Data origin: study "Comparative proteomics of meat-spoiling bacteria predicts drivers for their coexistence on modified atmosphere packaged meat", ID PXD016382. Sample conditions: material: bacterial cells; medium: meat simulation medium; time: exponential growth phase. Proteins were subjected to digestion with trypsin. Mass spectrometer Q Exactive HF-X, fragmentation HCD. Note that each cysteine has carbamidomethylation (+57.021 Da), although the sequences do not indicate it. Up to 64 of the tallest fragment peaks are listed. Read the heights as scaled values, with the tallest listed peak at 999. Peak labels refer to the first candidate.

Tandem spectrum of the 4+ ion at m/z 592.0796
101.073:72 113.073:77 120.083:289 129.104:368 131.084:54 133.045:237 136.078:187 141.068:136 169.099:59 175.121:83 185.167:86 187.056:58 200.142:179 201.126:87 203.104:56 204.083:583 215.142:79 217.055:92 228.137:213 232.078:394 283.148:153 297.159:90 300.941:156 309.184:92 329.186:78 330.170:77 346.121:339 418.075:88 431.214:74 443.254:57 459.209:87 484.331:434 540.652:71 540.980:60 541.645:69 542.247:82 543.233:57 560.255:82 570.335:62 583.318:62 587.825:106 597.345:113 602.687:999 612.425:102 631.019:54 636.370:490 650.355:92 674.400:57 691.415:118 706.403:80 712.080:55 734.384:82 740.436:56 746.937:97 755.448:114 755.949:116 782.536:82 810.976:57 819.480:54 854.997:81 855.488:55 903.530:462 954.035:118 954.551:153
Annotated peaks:
m/z 101.073: Q immonium
m/z 133.045: a1
m/z 169.099: int PA
m/z 175.121: y1
m/z 200.142: int NL-CO
m/z 204.083: a2
m/z 215.142: int LT
m/z 228.137: int NL
m/z 232.078: b2
m/z 297.159: int PAQ
m/z 329.186: int NLT
m/z 346.121: b3
m/z 431.214: a4
m/z 459.209: b4
m/z 484.331: y4
m/z 542.247: b5-H2O
m/z 543.233: b5-NH3
m/z 560.255: b5
m/z 570.335: y16+++
m/z 587.825: p-NH3++++
m/z 602.687: y17+++
m/z 612.425: y5
m/z 636.370: y18+++
m/z 691.415: y13++
m/z 712.080: y20+++
m/z 746.937: y14-NH3++
m/z 755.448: y14++
m/z 755.949: y14++ 13C
m/z 782.536: y7
m/z 810.976: y15-NH3++
m/z 819.480: y15++
m/z 854.997: y16++
m/z 903.530: y17++
m/z 954.035: y18++
Peptide matches:
1. CANLTPAQQAEKEAAGLKPVIR, probability 99%
Modifications: only the fixed ones; Molecular formula: C101H173N31O32S; Intensity explained: 67%; Protein's organism: Carnobacterium divergens; Observed mass: 2364.289 Da